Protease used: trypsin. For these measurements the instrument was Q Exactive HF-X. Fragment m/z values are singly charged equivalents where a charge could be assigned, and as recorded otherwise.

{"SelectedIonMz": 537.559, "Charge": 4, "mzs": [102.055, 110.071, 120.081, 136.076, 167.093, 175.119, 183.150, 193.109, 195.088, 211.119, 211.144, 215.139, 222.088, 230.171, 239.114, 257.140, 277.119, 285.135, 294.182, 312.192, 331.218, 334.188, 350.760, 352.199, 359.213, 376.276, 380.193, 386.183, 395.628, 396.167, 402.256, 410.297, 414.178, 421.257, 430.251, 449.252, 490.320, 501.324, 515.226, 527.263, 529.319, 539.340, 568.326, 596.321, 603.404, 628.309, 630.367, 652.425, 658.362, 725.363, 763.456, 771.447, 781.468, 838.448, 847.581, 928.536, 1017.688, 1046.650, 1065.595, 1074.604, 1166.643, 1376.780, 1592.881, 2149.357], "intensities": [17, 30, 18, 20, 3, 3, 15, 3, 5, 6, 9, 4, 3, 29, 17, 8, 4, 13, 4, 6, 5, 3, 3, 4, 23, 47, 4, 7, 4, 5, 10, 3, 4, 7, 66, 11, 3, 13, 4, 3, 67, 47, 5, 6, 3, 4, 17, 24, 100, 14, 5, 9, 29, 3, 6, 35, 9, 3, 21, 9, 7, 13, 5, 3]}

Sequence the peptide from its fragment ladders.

The precursor at m/z 537.559, charge 4+, has a neutral mass of 2146.207 Da.

The y series goes from the C-terminus, and its starting value is water plus a proton (19.018):
y1 376.276: +357.258 = K(+229.16)
y2 539.340: +163.064 = Y
y3 652.425: +113.085 = L/I
y4 781.468: +129.043 = E
y5 928.536: +147.068 = F
y6 1065.595: +137.059 = H
y7 1166.643: +101.048 = T
y9 1376.780: +210.137 = a gap consistent with L/I + P
From the final y ion to the full peptide (MH+): 770.43 = a gap, not read here

b ladder (N-terminus first), start = proton (1.007):
b1 359.213: +358.206 = E with the terminal +229.16
b2 430.251: +71.038 = A
b3 529.319: +99.068 = V
b4 658.362: +129.043 = E
b5 771.447: +113.085 = L/I

These steps get as far as [TMT6plex]-EAVEL{210.137}THFELYK[TMT6plex], leaving the gaps open. Read L as L or I.

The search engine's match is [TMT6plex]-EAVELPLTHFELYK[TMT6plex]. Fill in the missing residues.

The gap of 210.137 is PL, calculated 210.137.
The whole peptide comes to 2146.208 Da, against 2146.207 measured.

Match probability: 0.99
Assignments:
Imm-E 102.055
Imm-H 110.071
Imm-F 120.081
Imm-Y 136.076
int. LP-CO 183.150
int. TH-CO 211.119
int. LP 211.144
int. LT 215.139
whole tag 230.171
int. TH 239.114
int. HF-CO 257.140
int. FE 277.119
int. HF 285.135
int. PLT-H2O 294.182
int. PLT 312.192
a1 331.218
int. LTH-H2O 334.188
int. LTH 352.199
b1 359.213
y1 376.276
int. THF 386.183
int. HFE-H2O 396.167
a2 402.256
int. HFE 414.178
b2 430.251
int. PLTH 449.252
a3 501.324
int. THFE 515.226
int. HFEL 527.263
b3 529.319
y2 539.340
int. PLTHF 596.321
a4 630.367
y3 652.425
b4 658.362
int. PLTHFE 725.363
y4-H2O 763.456
b5 771.447
y4 781.468
y5 928.536
y6 1065.595
y7 1166.643
y9 1376.780